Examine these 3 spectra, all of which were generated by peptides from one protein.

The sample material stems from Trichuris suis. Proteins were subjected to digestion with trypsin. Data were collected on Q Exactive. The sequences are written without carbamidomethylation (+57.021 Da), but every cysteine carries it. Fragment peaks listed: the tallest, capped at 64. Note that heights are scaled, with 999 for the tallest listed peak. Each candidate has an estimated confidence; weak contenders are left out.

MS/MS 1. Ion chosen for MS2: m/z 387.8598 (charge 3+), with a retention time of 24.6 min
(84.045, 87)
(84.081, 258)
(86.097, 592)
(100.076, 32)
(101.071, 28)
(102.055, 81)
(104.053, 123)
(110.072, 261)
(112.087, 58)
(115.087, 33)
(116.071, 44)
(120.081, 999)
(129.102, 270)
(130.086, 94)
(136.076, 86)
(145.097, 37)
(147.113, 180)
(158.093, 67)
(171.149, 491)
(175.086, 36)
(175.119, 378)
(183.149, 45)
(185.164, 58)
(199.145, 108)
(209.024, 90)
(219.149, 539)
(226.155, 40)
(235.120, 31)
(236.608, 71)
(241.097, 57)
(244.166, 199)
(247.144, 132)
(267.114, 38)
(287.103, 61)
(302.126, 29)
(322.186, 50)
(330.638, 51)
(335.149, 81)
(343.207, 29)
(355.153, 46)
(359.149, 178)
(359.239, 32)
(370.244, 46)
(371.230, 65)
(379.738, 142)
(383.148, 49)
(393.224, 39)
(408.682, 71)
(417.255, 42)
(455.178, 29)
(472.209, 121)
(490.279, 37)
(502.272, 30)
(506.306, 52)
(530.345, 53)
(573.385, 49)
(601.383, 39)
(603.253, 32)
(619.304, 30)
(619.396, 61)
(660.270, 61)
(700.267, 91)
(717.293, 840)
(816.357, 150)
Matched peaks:
175.119	y1
335.149	y2
472.209	y3
236.608	y3^2+
603.253	y4
302.126	y4^2+
660.270	y5
330.638	y5^2+
717.293	y6
359.149	y6^2+
816.357	y7
408.682	y7^2+
199.145	b2
158.093	y1-17
455.178	y3-17
700.267	y6-17
171.149	a2
219.149	internal VF-28
247.144	internal VF
383.148	internal GGMH
104.053	immonium M
110.072	immonium H
112.087	immonium R-17
120.081	immonium F
Call: VVFVGGMHCR, 99%

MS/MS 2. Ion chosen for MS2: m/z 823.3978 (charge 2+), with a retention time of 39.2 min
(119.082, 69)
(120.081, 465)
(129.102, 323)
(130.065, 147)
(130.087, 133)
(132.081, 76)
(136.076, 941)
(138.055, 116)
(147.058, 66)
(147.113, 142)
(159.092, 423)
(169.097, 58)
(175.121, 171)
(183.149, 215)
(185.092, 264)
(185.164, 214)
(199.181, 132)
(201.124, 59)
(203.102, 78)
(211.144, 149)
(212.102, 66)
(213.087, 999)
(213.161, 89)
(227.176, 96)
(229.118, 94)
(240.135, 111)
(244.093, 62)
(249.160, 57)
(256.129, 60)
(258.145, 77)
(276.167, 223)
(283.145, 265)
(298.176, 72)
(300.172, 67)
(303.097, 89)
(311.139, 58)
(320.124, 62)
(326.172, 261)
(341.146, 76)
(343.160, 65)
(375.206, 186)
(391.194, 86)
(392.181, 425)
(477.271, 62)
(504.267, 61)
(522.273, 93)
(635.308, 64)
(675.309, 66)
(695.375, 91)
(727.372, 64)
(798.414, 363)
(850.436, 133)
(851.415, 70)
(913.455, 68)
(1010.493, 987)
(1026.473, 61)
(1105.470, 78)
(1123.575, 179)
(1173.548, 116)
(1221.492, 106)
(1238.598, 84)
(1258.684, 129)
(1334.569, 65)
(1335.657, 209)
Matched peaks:
175.121	y1
727.372	y5
798.414	y6
1010.493	y8
1123.575	y9
1238.598	y10
1335.657	y11
311.139	b2
391.194	y6-17^2+
283.145	a2
326.172	internal PDI
120.081	immonium F
136.076	immonium Y
Call: FYPDIPDAFYIER, 99%

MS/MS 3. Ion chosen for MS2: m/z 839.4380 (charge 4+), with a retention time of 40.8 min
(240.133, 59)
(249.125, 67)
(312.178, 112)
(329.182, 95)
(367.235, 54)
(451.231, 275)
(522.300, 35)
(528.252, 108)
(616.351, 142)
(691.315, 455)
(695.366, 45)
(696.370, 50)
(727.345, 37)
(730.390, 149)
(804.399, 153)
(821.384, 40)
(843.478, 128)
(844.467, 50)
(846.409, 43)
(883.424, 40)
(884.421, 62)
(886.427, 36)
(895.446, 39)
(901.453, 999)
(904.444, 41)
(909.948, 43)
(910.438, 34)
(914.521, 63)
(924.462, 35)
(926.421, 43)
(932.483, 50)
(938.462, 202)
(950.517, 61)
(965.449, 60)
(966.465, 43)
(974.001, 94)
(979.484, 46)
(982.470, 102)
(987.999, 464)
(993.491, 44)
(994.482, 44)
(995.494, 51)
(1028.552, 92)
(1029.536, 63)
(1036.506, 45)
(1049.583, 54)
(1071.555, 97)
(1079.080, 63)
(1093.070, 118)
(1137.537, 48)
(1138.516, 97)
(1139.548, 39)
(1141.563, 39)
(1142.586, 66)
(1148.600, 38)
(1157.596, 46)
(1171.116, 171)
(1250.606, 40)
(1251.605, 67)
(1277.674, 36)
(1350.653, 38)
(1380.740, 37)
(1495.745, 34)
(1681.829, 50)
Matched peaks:
312.178	y2
528.252	y4
691.315	y5
804.399	y6
901.453	y7
451.231	y7^2+
1071.555	y9
1380.740	y12
522.300	b5
950.517	b10
1049.583	b11
1277.674	b13
1495.745	b15
1681.829	b16
909.948	b17^2+
938.462	b18^2+
987.999	b19^2+
1036.506	b20^2+
1093.070	b21^2+
1142.586	b22^2+
1171.116	b23^2+
884.421	y7-17
367.235	b4-18
932.483	b10-18
979.484	b19-17^2+
727.345	internal PIYSEH
Call: GLITHGGLNSVVESMWHGVPIVGIPIYSEHR, 99%
Likely interfering peptide: TFTTQETITNAESAKEWFLQNAINPAMVAK (4+, m/z 839.42): b2 249.125, y6 616.351, y7 730.390, y8 843.478, y10 1028.552, b10 1137.537

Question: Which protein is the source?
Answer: glucuronosyltransferase (M513_02687, A0A085MH87).

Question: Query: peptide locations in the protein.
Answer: FYPDIPDAFYIER (236-248), VVFVGGMHCR (271-280), GLITHGGLNSVVESMWHGVPIVGIPIYSEHR (370-400).

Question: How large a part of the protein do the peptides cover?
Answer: Coverage by residue: 54 of 542 (10%).